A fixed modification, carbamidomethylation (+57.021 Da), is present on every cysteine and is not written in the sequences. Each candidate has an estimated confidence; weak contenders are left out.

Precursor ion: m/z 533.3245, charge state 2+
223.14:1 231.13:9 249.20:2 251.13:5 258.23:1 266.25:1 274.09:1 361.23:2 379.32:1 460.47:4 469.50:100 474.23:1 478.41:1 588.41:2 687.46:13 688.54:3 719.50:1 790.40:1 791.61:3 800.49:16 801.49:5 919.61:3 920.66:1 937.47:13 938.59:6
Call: KHLVQLAEK (99%)
Chemical formula: C48H84N14O13
Monoisotopic mass: 1064.6342 Da
Precursor mass error: +0.2 ppm
Explained intensity: 84%
Bonds covered: 5 of 8
Organism: Bacillus subtilis
Measured neutral mass: 1064.634 Da
Annotation:
249.20  b2-NH3
266.25  b2
361.23  b3-H2O
379.32  b3
469.50  y8++
478.41  b4
687.46  y6
688.54  y6 M+1
719.50  b6
800.49  y7
801.49  y7 M+1
937.47  y8
938.59  y8 M+1

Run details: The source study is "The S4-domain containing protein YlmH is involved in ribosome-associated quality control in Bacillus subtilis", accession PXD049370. Sample organism: Bacillus subtilis subsp. subtilis str. 168. Recorded for this sample: strain: 168; material: cells; medium: LB; extract: anti-FLAG affinity pull-down, in-gel tryptic digest. Proteolytic enzyme: trypsin. Instrument | Q Exactive Plus. Expect fragment mass errors of up to 0.5 m/z.